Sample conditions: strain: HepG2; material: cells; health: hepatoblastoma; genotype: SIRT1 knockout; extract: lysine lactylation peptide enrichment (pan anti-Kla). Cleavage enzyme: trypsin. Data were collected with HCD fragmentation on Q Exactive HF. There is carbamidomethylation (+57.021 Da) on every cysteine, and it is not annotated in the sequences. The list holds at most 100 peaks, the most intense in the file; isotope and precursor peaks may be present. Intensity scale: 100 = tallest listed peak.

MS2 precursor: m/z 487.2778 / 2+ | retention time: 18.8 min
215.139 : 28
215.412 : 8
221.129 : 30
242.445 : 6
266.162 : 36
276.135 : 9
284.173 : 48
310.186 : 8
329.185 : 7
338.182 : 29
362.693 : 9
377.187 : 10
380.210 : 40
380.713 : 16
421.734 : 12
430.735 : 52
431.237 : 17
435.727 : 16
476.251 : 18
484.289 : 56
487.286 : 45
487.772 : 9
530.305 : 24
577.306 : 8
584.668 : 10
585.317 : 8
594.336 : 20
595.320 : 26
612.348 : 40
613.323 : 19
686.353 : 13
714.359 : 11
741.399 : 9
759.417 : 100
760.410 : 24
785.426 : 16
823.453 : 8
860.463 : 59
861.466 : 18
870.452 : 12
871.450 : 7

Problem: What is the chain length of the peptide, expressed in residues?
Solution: 7 residues.

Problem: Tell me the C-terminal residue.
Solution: The residue is lysine (K).

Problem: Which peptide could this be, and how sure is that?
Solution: LTFQK(lac)HK
Estimated confidence: 0.90

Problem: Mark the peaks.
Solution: 215.139: b_2, 266.162: y_2-H2O, 276.135: internal FQ, 284.173: y_2, 310.186: internal K(lac)H-CO, 329.185: internal QK(lac), 338.182: internal K(lac)H, 380.210: y_5++, 380.713: y_5++ iso1, 421.734: y_6-H2O++, 430.735: y_6++, 431.237: y_6++ iso1, 476.251: internal FQK(lac), 484.289: y_3, 594.336: y_4-H2O, 595.320: y_4-NH3, 612.348: y_4, 759.417: y_5, 860.463: y_6, 861.466: y_6 iso1

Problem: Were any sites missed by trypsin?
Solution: Missed sites: 0.